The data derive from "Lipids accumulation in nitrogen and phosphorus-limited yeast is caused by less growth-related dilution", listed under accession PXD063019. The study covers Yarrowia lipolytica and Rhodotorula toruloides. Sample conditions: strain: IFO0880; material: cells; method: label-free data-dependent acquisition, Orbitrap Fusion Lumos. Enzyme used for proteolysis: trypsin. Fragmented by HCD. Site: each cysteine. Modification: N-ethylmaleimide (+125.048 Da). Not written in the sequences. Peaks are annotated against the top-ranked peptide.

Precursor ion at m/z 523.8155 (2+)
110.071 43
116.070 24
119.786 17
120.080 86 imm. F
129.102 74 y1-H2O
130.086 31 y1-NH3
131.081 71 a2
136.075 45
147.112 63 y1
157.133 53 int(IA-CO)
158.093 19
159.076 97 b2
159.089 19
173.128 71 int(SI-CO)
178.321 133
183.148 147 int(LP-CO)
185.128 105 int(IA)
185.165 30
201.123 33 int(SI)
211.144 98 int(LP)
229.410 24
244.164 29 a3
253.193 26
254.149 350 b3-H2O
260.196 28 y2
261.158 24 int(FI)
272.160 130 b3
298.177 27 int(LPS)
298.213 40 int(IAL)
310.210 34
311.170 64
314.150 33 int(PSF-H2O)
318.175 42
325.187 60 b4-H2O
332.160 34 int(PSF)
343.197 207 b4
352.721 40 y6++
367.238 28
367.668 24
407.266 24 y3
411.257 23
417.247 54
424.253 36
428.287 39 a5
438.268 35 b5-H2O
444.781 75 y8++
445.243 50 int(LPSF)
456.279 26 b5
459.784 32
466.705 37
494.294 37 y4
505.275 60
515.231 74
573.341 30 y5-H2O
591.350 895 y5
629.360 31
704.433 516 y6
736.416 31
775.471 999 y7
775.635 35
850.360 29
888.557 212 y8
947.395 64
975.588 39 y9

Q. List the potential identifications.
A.
1. ASIALPSFIK, 99%